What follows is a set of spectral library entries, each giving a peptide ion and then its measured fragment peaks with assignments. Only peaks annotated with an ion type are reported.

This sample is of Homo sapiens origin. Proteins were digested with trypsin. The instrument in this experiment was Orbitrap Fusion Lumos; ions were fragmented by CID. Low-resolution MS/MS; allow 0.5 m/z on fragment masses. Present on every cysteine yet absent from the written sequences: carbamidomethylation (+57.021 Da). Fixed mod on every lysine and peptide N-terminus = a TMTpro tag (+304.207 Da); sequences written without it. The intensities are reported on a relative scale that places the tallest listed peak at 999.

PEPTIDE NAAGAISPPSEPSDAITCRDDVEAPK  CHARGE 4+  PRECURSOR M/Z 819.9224
• 419.07  29 [b1+]
• 451.21  48 [y1+]
• 548.42  42 [y2+]
• 660.31  101 [y15+++]
• 689.30  86 [b5+]
• 796.89  999 [y19+++]
• 802.23  206 [b6+]
• 803.41  36 [b6+ isotope]
• 889.42  198 [b7+]
• 890.33  85 [b7+ isotope]
• 989.52  200 [y15++]
• 1146.17  120 [y18++]
• 1195.06  279 [y19++]
• 1393.78  35 [y9+]
• 1483.62  54 [b13+]
Reliability: firm